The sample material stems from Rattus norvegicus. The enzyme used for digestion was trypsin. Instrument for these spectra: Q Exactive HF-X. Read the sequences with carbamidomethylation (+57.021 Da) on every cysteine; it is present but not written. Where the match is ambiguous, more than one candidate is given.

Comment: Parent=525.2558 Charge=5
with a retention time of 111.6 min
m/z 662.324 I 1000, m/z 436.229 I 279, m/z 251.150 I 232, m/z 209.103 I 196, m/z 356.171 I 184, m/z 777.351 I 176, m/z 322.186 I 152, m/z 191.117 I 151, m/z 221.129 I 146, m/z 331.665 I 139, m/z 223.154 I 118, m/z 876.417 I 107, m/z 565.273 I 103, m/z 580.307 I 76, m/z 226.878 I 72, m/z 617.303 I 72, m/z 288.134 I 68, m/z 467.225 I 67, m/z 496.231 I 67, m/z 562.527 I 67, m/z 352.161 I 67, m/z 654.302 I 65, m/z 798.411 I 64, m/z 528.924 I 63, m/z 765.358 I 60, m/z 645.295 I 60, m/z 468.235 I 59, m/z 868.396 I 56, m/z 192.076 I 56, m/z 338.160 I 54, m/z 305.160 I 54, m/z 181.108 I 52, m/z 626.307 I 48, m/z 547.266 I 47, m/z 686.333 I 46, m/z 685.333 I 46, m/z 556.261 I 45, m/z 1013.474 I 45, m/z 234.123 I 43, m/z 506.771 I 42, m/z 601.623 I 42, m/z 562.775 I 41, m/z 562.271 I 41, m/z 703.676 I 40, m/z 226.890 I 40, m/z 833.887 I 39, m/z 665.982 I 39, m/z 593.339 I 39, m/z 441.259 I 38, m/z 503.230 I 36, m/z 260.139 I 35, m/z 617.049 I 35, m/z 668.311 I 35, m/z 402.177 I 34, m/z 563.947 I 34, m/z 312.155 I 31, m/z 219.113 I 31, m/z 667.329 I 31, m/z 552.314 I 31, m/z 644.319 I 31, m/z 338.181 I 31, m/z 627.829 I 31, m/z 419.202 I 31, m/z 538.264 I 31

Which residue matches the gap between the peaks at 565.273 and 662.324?
A residue mass of 97.053, that of proline (P), matches the observed gap of 97.051.

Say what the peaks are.
y2 (322.19); y3 (436.23); y4 (565.27); y5 (662.32); y5²⁺ (331.67); y6 (777.35); y7 (876.42); y8 (1013.47); y10²⁺ (627.83); y12²⁺ (765.36); y13²⁺ (833.89); y13³⁺ (556.26); y16³⁺ (665.98); y17³⁺ (703.68); y2-NH3 (305.16); y3-NH3 (419.20); y5-H2O (644.32); y5-NH3 (645.30); b3-H2O (288.13); b5-H2O (496.23); b10-H2O²⁺ (538.26); int. AH-CO (181.11); int. FA-CO (191.12); int. AH (209.10); int. FA (219.11); int. HL-CO (223.15); int. HL (251.15); int. VDP (312.16); int. HLS (338.18); int. HVD (352.16); int. FAH (356.17); int. HLSE (467.23)

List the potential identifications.
GTFAHLSELHCDKLHVDPENFR, high

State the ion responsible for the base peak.
The identity of the m/z 662.324 peak is y5: the last 5 residues (PENFR), charge 1+.

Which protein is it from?
Hemoglobin subunit beta-2 (P11517), residues 84 to 105 (not unique: other genes encoding it, 2).